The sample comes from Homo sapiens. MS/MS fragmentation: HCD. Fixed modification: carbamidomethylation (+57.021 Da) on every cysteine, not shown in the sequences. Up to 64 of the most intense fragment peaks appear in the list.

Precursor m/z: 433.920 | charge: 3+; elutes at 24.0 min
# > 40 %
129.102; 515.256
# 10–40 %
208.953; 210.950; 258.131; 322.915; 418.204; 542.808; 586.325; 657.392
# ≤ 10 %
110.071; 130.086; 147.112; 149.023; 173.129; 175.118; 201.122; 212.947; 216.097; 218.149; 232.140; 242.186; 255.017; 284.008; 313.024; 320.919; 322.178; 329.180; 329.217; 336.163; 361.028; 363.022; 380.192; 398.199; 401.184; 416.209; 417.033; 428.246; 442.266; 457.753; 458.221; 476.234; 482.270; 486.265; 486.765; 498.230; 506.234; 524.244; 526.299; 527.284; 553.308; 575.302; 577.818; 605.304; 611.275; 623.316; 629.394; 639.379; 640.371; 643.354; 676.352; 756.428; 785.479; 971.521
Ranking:
* KSLGSALKPGEGR (0.90)
Monoisotopic mass: 1298.7306 Da; Intensity explained: 51%; Cleavages seen: 10 of 12; Order not fixed by the main ion series: S5-A6, G10-E11
Marked peaks:
175.118  y1
232.140  y2
418.204  y4
515.256  y5
258.131  y5^2
643.354  y6
322.178  y6^2
756.428  y7
457.753  y9^2
971.521  y10
486.265  y10^2
542.808  y11^2
586.325  y12^2
329.217  b3
657.392  b7
785.479  b8
498.230  y5-NH3
577.818  y12-NH3^2
526.299  b6-H2O
527.284  b6-NH3
639.379  b7-H2O
640.371  b7-NH3
629.394  a7
428.246  precursor-NH3^3
173.129  internal-SL-CO
201.122  internal-SL
216.097  internal-GSA
242.186  internal-LK
329.180  internal-LGSA